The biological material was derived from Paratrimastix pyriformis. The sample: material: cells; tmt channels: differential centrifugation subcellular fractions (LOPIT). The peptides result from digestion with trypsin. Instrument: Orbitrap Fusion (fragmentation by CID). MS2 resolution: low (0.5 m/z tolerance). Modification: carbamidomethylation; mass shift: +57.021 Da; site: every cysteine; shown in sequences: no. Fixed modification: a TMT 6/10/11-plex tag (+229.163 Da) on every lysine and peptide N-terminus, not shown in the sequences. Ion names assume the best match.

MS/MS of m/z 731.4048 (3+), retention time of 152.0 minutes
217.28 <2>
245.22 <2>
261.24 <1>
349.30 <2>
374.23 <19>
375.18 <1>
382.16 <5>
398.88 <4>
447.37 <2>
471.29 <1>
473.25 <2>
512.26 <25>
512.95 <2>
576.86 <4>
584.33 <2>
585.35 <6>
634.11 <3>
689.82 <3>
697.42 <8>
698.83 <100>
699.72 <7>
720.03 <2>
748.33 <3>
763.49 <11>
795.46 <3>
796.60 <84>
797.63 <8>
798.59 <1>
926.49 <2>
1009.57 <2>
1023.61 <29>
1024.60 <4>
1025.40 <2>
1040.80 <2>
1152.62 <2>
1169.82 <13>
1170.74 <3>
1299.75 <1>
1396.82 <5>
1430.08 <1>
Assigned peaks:
y6^2	382.16
b5^2	398.88
y8^2	512.26
y9^2	576.86
b8^2	585.35
b9^2	634.11
y11-H2O^2	689.82
y11^2	698.83
y12^2	748.33
y6	763.49
b5	796.60
b5 iso1	797.63
y7	926.49
b15^2	1009.57
y8	1023.61
y8 iso1	1024.60
b7	1040.80
y9	1152.62
b8	1169.82
b8 iso1	1170.74
y10	1299.75
y11	1396.82
Suggested sequence: LQLLVPFQ[Deamidated]PYPQEAYR
Match probability: 99%
Modifications: deamidation on Q8
Error: +2.1 ppm
Explained intensity: 84%
Measured neutral mass: 2191.193 Da